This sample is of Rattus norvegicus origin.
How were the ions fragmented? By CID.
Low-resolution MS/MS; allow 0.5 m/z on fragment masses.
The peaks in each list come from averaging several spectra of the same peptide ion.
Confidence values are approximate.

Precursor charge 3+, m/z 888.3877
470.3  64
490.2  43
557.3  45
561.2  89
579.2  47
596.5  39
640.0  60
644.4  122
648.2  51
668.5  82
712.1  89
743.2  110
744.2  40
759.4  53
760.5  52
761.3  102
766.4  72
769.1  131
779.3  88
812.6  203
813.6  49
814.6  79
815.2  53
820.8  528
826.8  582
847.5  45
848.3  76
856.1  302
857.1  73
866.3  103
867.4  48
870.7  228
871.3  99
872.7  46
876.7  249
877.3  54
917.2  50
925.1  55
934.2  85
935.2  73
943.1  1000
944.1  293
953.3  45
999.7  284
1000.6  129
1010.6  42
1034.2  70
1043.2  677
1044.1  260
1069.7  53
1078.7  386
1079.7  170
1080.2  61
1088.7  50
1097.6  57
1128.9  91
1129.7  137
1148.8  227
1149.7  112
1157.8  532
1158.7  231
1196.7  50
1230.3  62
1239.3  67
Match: DAYGTASLSSSSNSGSC[Carbamidomethyl]KGSDSSPTPR - 0.99
Chemical formula: C104H167N33O47S
Monoisotopic mass: 2662.1413 Da
Share of listed intensity explained: 58%
Bond coverage: 18 of 26
Protein match: Syntaphilin (Snph, B5DF41)
Protein positions: 27-53
Taxon: Rattus norvegicus
Stretches of unproven order: D1-A2, G15-S20, P24-T25, P26-R27
Annotated peaks: 943.1 is y19 2+; 1043.2 is y21 2+; 826.8 is y25 3+; 1157.8 is y24 2+; 1078.7 is y22 2+; 856.1 is y17 2+; 999.7 is y20 2+; 812.6 is y16 2+; 769.1 is y15 2+; 644.4 is y6; 866.3 is b9; 761.3 is b8-H2O; 1128.9 is y23 2+; 561.2 is b6-H2O; 712.1 is y14 2+; 779.3 is b8; 668.5 is y13 2+; 848.3 is b9-H2O; 1239.3 is y25 2+; 470.3 is y4; 1097.6 is b23 2+; 759.4 is y7; 648.2 is b7-H2O; 1196.7 is b25 2+; 867.4 is b9 13C; 579.2 is b6; 557.3 is y5; 490.2 is b5-H2O; 1010.6 is b21 2+